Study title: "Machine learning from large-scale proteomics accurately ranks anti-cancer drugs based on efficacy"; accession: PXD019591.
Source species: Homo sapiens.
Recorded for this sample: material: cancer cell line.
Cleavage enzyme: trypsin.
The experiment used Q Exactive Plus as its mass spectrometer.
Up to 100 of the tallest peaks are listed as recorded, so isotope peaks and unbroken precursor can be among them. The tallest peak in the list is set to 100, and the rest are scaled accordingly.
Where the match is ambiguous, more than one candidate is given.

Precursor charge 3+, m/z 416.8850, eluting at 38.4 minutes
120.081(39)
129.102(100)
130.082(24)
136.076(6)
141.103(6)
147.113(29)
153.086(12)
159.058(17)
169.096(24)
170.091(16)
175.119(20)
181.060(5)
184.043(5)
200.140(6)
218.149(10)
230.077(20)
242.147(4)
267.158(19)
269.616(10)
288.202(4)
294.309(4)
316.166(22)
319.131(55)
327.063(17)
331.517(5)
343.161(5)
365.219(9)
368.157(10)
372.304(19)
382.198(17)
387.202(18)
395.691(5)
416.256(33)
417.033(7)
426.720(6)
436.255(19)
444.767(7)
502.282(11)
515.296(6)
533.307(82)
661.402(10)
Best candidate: NMDNLKPAFAK
Reliability: 99%
PTMs: none
Molecular formula: C55H89N15O16S
Monoisotopic mass: 1247.6332 Da
Precursor error: -0.1 ppm
Explained intensity: 52%
Bonds covered: 8 of 10
Neutral mass: 1247.633 Da
Residues the ladder does not order: N1-M2, N4-L5
Assigned peaks: 120.081: immonium F, 129.102: y1-18, 147.113: y1, 200.140: y2-18, 218.149: y2, 267.158: y5^2, 316.166: int(PAF), 343.161: int(DNL), 365.219: y3, 387.202: int(PAFA), 436.255: y4, 444.767: y8^2, 502.282: y9^2, 533.307: y5, 661.402: y6